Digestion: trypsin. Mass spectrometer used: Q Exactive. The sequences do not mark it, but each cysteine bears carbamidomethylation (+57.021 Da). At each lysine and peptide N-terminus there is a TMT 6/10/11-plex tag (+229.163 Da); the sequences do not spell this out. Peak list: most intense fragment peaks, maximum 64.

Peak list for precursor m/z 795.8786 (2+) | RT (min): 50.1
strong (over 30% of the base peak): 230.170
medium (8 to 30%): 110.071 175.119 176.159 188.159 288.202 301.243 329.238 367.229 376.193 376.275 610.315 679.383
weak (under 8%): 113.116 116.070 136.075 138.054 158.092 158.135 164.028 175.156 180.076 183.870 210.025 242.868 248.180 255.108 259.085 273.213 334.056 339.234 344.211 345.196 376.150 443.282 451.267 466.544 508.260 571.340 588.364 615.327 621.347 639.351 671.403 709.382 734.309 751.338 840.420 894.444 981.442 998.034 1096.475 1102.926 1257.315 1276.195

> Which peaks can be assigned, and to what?
tag ion 230.170 | b3 610.315 | y1 175.119 | y3 376.193 | Imm-H 110.071 | b1 367.229 | y8 981.442 | a1 339.234 | b5 840.420 | b4 709.382 | y6-NH3 734.309 | int(PYD) 376.150 | y1-NH3 158.092 | y6 751.338 | y9 1096.475 | Imm-Y 136.075

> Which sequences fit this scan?
* HQDVMPYDSNR: very strong

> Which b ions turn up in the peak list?
b1, b3, b4 and b5.

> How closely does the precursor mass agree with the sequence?
The expected m/z is 795.8802, making the error -2.1 ppm.